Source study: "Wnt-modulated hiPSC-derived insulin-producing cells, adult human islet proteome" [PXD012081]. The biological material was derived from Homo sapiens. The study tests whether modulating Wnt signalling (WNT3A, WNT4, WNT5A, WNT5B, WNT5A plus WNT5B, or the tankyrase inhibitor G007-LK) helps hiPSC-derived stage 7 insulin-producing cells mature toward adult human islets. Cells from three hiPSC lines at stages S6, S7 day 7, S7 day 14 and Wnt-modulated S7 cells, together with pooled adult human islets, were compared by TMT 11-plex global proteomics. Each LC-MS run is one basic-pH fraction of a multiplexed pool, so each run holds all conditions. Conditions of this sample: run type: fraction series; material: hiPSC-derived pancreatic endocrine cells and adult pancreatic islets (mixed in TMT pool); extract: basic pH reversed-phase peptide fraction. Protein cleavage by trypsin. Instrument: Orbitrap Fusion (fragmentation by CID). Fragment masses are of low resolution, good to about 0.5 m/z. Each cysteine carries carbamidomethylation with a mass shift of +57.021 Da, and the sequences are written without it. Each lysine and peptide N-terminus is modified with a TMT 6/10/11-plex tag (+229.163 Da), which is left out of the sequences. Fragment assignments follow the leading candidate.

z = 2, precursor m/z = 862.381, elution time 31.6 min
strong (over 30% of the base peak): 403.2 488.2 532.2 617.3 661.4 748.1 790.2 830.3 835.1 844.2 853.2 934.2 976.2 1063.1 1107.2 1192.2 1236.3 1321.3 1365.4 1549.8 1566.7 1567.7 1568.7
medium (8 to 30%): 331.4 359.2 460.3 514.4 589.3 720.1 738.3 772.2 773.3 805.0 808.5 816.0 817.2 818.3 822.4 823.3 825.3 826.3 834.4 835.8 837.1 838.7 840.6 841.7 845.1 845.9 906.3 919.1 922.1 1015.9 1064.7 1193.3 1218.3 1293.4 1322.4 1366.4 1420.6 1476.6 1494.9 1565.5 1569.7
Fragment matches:
ion	m/z
y9+	1107.2
b6+	934.2
b9+	1321.3
b3+	617.3
prec-H2O++	853.2
b7+	1063.1
y11+	1365.4
b8+	1192.2
y10+	1236.3
b4+	748.1
y4+	532.2
y5+	661.4
y6+	790.2
y8+	976.2
y3+	403.2
b2+	488.2
b5+	805.0
b10+	1420.6
b1+	359.2
b9+ isotope	1322.4
y10-H2O+	1218.3
a6+	906.3
y7+	919.1
y6-H2O+	772.2
a4+	720.1
y7++ or a2+	460.3
a9+	1293.4
b8+ isotope	1193.3
y11+ isotope	1366.4
Proposed sequence: EEEMGEEEEVER [almost certain, 99%]
Calculated monoisotopic mass: 1722.7457 Da
Intensity explained: 61%
Protein match: Chromodomain-helicase-DNA-binding protein 4 (CHD4, Q14839)
Measured neutral mass: 1722.747 Da